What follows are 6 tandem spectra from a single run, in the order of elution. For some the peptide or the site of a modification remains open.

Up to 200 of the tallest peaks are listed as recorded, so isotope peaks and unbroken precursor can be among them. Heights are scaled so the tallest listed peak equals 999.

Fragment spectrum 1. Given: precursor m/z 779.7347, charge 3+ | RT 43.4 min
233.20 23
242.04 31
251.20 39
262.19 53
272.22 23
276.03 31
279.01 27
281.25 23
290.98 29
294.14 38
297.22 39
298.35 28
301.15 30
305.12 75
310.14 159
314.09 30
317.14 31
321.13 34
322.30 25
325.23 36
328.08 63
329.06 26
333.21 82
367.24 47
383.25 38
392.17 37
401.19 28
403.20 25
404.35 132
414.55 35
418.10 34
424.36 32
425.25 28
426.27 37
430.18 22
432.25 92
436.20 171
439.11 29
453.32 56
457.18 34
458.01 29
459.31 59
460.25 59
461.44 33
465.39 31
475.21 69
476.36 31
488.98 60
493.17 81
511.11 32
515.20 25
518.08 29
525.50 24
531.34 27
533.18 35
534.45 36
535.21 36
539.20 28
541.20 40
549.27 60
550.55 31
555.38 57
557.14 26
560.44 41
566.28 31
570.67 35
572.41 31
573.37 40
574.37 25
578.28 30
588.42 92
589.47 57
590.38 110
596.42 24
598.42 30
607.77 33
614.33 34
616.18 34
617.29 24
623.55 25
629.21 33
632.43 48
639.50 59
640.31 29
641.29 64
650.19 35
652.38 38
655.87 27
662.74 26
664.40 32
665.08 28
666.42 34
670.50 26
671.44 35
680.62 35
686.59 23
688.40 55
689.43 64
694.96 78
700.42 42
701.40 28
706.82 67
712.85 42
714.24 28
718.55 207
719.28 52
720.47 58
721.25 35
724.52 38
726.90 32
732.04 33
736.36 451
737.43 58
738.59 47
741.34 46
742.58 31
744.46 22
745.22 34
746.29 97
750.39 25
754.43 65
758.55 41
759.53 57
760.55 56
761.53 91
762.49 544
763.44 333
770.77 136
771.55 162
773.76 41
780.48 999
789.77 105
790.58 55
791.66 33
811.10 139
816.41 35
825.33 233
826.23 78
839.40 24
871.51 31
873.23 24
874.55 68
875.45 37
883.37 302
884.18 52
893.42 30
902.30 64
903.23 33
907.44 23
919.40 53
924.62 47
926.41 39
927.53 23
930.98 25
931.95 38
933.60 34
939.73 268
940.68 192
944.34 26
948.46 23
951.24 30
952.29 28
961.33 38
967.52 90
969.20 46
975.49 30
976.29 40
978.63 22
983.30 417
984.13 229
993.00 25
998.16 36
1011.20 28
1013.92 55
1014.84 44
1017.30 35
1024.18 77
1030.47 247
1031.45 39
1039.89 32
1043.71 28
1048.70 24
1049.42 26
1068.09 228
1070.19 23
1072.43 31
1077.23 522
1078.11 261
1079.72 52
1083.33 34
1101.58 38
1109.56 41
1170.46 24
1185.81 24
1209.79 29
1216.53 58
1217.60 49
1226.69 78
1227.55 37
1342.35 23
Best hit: AIGMSLDAGGHLTHGFRPN[+0.9840]ISGK (0.90)
Modifications: deamidation on N19 | Elemental formula: C101H161N31O31S | Mass error: +5.4 ppm | From protein: Serine hydroxymethyltransferase (glyA, U1FBK2) | Location: 167-189 | Stretches of unproven order: A1-I2, G3-M4, G10-G15, F16-N19, S21-K23
Interpreted peaks: 404.35 (y(4)), 432.25 (a(5)), 460.25 (b(5)), 555.38 (b(6)-H2O), 573.37 (b(6)), 688.40 (b(7)), 718.55 (y(21)^3+), 741.34 (b(8)-H2O), 754.43 (y(7)-H2O), 759.53 (b(8)), 761.53 (y(14)^2+), 789.77 (y(15)^2+), 825.33 (y(16)^2+), 883.37 (y(17)^2+), 919.40 (y(8)), 939.73 (y(18)^2+), 967.52 (b(19)^2+), 983.30 (y(19)^2+), 1024.18 (b(20)^2+), 1077.23 (y(21)^2+)

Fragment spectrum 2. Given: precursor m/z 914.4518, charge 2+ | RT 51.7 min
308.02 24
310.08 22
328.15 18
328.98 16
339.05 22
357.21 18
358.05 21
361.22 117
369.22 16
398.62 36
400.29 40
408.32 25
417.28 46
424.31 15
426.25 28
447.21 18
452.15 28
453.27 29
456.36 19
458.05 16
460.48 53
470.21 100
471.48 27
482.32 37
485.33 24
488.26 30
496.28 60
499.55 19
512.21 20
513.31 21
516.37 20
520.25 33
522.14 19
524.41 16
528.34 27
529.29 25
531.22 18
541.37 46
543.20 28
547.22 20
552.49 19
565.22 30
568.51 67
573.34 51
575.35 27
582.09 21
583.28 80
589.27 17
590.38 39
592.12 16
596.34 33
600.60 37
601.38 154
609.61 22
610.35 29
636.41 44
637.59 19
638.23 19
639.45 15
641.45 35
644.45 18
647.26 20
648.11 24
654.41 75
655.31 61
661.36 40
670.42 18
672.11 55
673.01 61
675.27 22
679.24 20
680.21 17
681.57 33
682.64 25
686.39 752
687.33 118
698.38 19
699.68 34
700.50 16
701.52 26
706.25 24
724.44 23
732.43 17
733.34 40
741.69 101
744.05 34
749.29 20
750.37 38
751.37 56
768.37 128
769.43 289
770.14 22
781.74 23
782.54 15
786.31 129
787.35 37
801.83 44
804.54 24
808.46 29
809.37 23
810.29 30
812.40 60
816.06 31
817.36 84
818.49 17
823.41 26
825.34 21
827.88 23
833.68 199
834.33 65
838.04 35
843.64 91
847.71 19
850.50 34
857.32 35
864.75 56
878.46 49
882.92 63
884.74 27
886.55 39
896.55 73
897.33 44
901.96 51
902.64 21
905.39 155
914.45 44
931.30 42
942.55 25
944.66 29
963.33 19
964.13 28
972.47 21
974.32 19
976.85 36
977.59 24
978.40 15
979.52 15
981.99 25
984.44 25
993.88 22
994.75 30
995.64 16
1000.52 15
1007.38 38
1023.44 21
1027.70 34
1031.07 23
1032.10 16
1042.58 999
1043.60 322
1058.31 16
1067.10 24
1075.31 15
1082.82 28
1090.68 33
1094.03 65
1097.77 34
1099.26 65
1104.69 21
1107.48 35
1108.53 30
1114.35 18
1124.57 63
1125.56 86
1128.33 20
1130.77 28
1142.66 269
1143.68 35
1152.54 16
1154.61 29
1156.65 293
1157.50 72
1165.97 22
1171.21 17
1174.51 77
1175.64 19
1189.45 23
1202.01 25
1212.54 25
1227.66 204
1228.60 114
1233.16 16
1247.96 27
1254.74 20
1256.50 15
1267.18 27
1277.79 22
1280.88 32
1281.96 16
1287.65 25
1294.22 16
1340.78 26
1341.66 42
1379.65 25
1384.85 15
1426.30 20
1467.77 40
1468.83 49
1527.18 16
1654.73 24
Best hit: STIN[+0.9840]AIANPQMPEVGER (0.90)
Modifications: deamidation on N4 | Elemental formula: C76H126N22O28S | Mass error: +3.2 ppm | From protein: Polyribonucleotide nucleotidyltransferase (pnp, U1F923) | Location: 639-655 | Stretches of unproven order: S1-N4, P9-Q10, P12-V14, G15-R17
Interpreted peaks: 361.22 (y(3)), 400.29 (b(4)-NH3), 417.28 (b(4)), 470.21 (b(5)-H2O), 488.26 (b(5)), 573.34 (a(6)), 583.28 (b(6)-H2O), 601.38 (b(6)), 654.41 (b(7)-H2O), 686.39 (y(6)), 687.33 (y(6) M+1), 768.37 (b(8)-H2O), 769.43 (b(8)-NH3), 786.31 (b(8)), 787.35 (b(8) M+1), 817.36 (y(7)), 818.49 (y(7) M+1), 905.39 (prec-H2O^2+), 1042.58 (y(9)), 1043.60 (y(9) M+1), 1124.57 (b(11)-H2O), 1125.56 (b(11)-NH3), 1142.66 (b(11)), 1143.68 (b(11) M+1), 1156.65 (y(10)), 1157.50 (y(10) M+1), 1227.66 (y(11)), 1228.60 (y(11) M+1), 1467.77 (b(14))

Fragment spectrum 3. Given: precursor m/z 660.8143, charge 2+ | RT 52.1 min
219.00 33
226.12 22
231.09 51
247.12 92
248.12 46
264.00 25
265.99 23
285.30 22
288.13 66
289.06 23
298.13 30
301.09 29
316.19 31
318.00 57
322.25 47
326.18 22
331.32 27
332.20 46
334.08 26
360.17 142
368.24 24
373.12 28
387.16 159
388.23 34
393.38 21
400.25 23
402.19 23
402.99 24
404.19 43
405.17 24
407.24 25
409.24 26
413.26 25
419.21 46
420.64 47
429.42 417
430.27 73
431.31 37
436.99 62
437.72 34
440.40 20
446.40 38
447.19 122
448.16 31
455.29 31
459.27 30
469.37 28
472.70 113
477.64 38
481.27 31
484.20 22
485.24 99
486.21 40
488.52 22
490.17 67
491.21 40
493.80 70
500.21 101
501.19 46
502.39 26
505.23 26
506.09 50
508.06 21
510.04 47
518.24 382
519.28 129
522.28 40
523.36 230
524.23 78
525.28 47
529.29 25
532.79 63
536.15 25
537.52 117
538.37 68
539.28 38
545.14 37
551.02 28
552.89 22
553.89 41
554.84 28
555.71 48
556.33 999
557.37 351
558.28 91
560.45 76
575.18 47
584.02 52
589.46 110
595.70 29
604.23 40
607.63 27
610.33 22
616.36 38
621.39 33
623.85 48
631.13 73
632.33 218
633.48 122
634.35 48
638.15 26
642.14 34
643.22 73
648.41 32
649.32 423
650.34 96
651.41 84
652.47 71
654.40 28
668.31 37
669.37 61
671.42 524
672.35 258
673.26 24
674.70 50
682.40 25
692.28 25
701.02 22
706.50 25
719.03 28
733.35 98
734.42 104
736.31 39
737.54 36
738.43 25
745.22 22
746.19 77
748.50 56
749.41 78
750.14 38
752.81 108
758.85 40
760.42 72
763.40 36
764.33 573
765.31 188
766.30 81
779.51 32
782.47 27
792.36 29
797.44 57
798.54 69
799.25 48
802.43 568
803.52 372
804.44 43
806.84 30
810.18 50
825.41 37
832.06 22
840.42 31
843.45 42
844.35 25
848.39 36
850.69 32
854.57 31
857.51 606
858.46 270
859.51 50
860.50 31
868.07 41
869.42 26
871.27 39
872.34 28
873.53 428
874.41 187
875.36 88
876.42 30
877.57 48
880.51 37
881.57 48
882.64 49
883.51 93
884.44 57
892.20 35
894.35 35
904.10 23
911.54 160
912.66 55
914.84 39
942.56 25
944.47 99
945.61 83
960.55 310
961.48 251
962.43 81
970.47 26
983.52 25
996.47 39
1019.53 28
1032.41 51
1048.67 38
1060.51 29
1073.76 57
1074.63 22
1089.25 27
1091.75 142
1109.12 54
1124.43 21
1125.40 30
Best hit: MDISAMDPGNLR via the M+1 peak (0.99)
Modifications: none | Elemental formula: C53H90N16O19S2 | From protein: PRC-barrel domain-containing protein (H641_04809, U1GJB6) | Location: 1-12 | Stretches of unproven order: M1-D2, G9-N10, L11-R12
Interpreted peaks: 247.12 (b(2)), 332.20 (a(3)), 360.17 (b(3)), 419.21 (a(4)), 447.19 (b(4)), 448.16 (b(4) M+1), 459.27 (y(4)), 500.21 (b(5)-H2O), 518.24 (b(5)), 519.28 (b(5) M+1), 537.52 (y(10)^2+), 556.33 (y(5)), 557.37 (y(5) M+1), 649.32 (b(6)), 650.34 (b(6) M+1), 671.42 (y(6)), 672.35 (y(6) M+1), 764.33 (b(7)), 765.31 (b(7) M+1), 802.43 (y(7)), 803.52 (y(7) M+1), 873.53 (y(8)), 874.41 (y(8) M+1), 960.55 (y(9)), 1032.41 (b(10))

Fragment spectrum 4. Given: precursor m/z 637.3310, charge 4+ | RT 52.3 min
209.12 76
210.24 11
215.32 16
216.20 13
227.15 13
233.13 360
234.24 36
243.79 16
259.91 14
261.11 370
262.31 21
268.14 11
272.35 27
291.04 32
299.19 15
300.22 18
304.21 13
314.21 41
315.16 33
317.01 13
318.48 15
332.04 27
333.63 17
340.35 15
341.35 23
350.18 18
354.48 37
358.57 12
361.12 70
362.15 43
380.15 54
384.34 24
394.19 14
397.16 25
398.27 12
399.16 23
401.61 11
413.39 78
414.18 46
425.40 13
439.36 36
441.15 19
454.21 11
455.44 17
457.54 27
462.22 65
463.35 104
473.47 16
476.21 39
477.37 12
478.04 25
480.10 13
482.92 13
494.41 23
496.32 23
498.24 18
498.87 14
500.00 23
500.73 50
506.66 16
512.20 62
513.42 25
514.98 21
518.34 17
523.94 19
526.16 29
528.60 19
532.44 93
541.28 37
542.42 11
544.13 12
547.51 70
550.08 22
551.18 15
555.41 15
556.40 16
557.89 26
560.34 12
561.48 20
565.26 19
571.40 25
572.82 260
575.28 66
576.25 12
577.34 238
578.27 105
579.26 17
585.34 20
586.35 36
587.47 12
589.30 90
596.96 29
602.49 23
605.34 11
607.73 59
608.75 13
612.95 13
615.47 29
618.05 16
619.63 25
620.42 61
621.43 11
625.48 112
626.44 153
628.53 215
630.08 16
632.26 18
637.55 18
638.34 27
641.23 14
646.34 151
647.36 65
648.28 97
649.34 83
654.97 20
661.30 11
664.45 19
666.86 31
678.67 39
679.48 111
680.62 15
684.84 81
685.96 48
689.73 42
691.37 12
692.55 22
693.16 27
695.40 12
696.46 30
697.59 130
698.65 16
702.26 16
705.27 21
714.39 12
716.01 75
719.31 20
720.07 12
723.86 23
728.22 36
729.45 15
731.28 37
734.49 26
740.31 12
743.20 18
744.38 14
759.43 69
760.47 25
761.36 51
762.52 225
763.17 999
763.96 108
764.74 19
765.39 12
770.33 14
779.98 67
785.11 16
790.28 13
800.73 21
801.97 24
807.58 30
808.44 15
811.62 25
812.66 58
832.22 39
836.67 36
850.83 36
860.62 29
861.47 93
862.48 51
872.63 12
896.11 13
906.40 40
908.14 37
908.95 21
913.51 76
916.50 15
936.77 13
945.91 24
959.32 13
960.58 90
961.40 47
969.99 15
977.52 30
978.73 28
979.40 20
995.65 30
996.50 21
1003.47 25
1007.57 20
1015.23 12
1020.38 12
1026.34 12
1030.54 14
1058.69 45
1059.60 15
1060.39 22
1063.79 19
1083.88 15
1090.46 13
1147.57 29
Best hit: not identified

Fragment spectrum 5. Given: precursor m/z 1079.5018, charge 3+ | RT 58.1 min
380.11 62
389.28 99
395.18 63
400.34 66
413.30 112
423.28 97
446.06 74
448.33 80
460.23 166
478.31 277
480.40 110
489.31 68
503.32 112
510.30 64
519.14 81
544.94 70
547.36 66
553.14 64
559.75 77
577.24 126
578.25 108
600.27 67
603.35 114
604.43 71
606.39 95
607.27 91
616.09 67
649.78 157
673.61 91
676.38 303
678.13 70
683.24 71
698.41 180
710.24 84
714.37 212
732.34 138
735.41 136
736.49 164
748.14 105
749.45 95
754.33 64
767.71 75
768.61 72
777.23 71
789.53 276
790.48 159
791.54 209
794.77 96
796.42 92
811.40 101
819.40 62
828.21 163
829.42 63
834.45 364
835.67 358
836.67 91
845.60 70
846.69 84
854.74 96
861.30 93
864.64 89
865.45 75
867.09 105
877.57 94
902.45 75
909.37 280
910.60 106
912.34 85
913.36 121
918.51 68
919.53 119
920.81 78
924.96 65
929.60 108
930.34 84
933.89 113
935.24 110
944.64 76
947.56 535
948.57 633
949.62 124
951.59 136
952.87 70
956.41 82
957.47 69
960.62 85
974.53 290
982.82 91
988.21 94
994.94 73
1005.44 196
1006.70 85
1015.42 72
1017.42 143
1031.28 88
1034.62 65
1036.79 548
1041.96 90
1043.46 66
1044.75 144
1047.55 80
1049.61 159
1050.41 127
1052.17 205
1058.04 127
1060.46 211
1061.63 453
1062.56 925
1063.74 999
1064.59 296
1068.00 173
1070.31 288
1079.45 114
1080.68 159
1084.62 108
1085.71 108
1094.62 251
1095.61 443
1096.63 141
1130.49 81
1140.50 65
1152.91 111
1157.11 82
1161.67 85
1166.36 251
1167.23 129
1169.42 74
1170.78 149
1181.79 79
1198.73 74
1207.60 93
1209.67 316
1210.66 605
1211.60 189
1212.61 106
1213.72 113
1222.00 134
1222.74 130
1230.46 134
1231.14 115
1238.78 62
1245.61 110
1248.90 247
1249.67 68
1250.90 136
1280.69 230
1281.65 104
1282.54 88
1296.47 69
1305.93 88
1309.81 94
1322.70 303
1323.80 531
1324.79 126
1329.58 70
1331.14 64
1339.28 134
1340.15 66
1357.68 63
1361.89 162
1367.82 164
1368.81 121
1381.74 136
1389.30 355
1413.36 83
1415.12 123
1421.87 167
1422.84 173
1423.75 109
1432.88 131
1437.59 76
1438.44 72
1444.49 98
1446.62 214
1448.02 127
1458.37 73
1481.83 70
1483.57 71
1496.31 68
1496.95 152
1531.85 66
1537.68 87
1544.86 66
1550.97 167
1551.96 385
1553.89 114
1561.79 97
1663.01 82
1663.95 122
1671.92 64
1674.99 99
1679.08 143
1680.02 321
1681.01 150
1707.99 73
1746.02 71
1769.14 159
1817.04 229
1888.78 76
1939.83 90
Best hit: MNVDTDTQYAFSRPVVDHVM[+15.9949]TN[+0.9840]YSGMLK (0.55); or MNVDTDTQYAFSRPVVDHVMTN[+0.9840]YSGM[+15.9949]LK (0.10); or MNVDTDTQYAFSRPVVDHVM[+15.9949]TNYSGMLK via the M+1 peak (0.05)
Interpreted peaks, assuming the first: 448.33 (y(4)), 460.23 (b(4)), 676.38 (b(6)), 698.41 (y(6)), 777.23 (b(7)), 1043.46 (y(9)-H2O), 1049.61 (y(18)^2+), 1061.63 (y(9)), 1389.30 (y(24)^2+), 1446.62 (y(25)^2+), 1496.31 (y(26)^2+), 1939.83 (b(17))

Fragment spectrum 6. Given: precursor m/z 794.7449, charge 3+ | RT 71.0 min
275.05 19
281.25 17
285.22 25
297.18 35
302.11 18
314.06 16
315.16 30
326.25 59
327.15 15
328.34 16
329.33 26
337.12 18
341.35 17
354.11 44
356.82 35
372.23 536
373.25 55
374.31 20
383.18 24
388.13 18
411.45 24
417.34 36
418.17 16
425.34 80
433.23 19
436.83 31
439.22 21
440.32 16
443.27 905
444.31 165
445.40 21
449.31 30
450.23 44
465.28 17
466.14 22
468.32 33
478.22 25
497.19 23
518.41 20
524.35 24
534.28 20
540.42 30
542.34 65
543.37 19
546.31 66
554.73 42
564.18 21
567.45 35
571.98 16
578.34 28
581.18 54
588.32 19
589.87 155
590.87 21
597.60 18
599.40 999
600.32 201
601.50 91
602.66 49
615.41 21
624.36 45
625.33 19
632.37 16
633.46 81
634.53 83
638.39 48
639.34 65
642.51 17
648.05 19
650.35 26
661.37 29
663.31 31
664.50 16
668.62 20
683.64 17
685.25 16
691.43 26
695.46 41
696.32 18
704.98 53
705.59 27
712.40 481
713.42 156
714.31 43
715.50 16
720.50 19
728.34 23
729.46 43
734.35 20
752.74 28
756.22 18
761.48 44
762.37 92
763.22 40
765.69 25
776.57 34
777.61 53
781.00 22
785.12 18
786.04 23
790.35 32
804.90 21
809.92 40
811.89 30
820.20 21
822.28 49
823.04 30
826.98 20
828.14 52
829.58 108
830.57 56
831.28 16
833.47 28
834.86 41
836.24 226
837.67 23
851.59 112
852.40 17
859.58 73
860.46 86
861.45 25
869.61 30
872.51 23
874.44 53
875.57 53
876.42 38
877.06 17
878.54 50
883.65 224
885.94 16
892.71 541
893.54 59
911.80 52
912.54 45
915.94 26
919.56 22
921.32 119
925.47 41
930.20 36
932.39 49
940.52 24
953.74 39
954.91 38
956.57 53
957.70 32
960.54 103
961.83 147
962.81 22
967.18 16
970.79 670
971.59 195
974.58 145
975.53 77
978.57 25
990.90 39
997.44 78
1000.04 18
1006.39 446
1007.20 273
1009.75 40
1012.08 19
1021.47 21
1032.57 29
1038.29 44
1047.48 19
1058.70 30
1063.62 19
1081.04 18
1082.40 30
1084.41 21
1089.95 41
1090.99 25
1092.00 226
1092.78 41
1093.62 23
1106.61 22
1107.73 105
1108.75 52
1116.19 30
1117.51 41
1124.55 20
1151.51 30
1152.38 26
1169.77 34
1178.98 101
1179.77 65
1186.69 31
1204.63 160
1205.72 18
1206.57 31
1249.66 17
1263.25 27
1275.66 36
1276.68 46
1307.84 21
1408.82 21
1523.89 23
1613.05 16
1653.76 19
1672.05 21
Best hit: SLYLRPVMFAN[+0.9840]DDFLGVAPAGK (0.95)
Modifications: deamidation on N11 | Elemental formula: C110H168N26O31S | Mass error: +1.6 ppm | Stretches of unproven order: S1-L2, Y3-R5, P6-V7, N11-D12, P19-K22
Interpreted peaks: 372.23 (y(4)), 373.25 (y(4) M+1), 425.34 (y(5)-H2O), 443.27 (y(5)), 444.31 (y(5) M+1), 542.34 (y(6)), 543.37 (y(6) M+1), 589.87 (b(10)^2+), 599.40 (y(7)), 600.32 (y(7) M+1), 615.41 (b(5)-H2O), 633.46 (b(5)), 762.37 (b(13)^2+), 829.58 (b(7)), 830.57 (b(7) M+1), 836.24 (b(14)^2+), 859.58 (y(9)), 883.65 (b(15)-H2O^2+), 892.71 (b(15)^2+), 921.32 (b(16)^2+), 956.57 (y(10)-H2O), 957.70 (y(10)-H2O M+1), 960.54 (b(8)), 961.83 (b(17)-H2O^2+ or b(17)-NH3^2+), 970.79 (b(17)^2+), 974.58 (y(10)), 975.53 (y(10) M+1), 1006.39 (b(18)^2+), 1092.00 (y(20)^2+), 1107.73 (b(9)), 1108.75 (b(9) M+1), 1204.63 (y(12)), 1205.72 (y(12) M+1), 1408.82 (b(12))

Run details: This sample is of Cutibacterium granulosum DSM 20700 origin. Cleaved with trypsin. Acquired on Orbitrap Fusion Lumos with CID. Fragments were measured at unit resolution, so match them within 0.5 m/z.